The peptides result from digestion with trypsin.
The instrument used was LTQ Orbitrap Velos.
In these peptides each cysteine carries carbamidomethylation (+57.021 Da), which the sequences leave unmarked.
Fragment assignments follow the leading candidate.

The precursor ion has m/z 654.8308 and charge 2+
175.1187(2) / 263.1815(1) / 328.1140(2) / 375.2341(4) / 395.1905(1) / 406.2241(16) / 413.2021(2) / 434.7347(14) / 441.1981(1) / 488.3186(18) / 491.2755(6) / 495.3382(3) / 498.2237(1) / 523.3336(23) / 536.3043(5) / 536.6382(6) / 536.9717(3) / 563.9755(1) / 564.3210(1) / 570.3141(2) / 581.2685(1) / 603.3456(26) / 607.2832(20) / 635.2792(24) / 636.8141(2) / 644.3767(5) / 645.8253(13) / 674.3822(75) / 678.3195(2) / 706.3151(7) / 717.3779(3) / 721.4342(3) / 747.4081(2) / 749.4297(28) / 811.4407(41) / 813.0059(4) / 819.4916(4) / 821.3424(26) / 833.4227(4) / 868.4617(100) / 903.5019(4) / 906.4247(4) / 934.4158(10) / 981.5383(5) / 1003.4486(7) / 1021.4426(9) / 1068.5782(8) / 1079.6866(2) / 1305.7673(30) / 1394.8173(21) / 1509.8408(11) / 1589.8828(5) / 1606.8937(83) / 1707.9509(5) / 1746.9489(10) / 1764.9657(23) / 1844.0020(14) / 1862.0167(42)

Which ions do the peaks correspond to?
175.1187 y1+ +R, 375.2341 y3+ +SL, 488.3186 y4+ +I, 603.3456 y5+ +D, 674.3822 y6+ +A, 811.4407 y7+ +H, 406.2241 y7++, 868.4617 y8+ +G, 434.7347 y8++, 981.5383 y9+ +L, 491.2755 y9++, 1068.5782 y10+ +S, 328.1140 b3+ +[Gln->pyro-Glu]-QES, 441.1981 b4+ +L, 498.2237 b5+ +G, 635.2792 b6+ +H, 706.3151 b7+ +A, 821.3424 b8+ +D, 1003.4486 b10-H2O+, 413.2021 a4+, 607.2832 a6+, 678.3195 a7+, 645.8253 precursor-H2O++

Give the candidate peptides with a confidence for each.
[Gln->pyro-Glu]-QESLGHADISLR
Certainty: confident